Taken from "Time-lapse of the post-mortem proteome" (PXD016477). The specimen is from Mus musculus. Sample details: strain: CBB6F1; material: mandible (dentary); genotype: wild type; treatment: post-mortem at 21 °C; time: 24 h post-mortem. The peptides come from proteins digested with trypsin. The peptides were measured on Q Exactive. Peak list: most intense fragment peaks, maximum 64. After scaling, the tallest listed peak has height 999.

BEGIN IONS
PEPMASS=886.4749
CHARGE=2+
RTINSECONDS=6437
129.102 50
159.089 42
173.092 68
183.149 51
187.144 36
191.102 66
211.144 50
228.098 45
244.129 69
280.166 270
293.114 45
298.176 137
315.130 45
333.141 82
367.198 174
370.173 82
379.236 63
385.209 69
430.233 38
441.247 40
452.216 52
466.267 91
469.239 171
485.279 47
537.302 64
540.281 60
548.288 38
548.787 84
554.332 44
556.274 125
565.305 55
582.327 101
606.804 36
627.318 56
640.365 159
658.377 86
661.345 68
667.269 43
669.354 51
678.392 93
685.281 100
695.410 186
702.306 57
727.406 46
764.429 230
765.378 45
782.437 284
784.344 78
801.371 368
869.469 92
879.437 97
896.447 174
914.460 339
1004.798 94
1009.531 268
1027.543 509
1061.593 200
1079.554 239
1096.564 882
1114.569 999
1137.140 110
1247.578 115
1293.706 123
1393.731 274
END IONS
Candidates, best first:
1. SSASPTGNVLLSPLSVATA 0.90
Chemical formula: C76H130N20O28
Intensity explained: 63%
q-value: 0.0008
Protein match: Pigment epithelium-derived factor (Serpinf1, P97298)
Location: 69-87
Species: Mus musculus
Specificity: one end was not made by the enzyme
Annotation: 191.10: y_2; 658.38: y_7; 333.14: b_4; 702.31: b_8; 801.37: b_9; 914.46: b_10; 1027.54: b_11; 1114.57: b_12; 173.09: y_2-H2O; 244.13: y_3-H2O; 430.23: y_5-H2O; 640.37: y_7-H2O; 727.41: y_8-H2O; 228.10: b_3-H2O; 315.13: b_4-H2O; 685.28: b_8-NH3; 784.34: b_9-NH3; 896.45: b_10-H2O; 1009.53: b_11-H2O; 1096.56: b_12-H2O; 1393.73: b_15-H2O; 183.15: int PL-CO; 211.14: int PL; 280.17: int LSP-H2O; 298.18: int LSP; 370.17: int PTGN; 385.21: int SPLS; 469.24: int PTGNV; 582.33: int PTGNVL